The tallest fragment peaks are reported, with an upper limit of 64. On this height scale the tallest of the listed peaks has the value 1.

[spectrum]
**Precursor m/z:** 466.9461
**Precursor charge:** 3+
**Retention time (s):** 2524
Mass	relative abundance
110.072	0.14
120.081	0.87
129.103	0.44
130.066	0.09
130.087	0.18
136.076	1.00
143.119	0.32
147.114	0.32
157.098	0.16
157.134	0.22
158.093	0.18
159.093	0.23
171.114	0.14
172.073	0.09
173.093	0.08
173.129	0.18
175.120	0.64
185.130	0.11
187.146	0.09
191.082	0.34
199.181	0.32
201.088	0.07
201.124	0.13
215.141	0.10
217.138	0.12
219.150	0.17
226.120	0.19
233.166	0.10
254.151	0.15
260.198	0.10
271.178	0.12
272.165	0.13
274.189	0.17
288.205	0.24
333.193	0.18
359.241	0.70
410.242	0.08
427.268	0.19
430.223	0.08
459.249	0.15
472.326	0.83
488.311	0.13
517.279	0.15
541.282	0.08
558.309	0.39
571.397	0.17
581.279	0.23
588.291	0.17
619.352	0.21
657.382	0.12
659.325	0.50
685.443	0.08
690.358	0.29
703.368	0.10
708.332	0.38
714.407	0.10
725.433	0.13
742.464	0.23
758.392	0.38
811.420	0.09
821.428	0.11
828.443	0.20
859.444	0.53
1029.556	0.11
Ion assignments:
175.12  y1
288.21  y2
359.24  y3
472.33  y4
571.40  y5
685.44  y6
742.46  y7
427.27  b4
558.31  b5
657.38  b6
714.41  b7
828.44  b8
158.09  y1-NH3
271.18  y2-NH3
725.43  y7-NH3
410.24  b4-NH3
541.28  b5-NH3
811.42  b8-NH3
Ranked matches: {"KANLMVGNVLALR": 0.99}
Chemical formula: C61H111N19O16S
Mass error: -0.9 ppm
Share of listed intensity explained: 31%
Bonds covered: 9 of 12
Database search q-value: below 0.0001
Order not shown by the fragments: K1-L4

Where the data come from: Proteolysis was carried out with trypsin. Fragmentation used: HCD.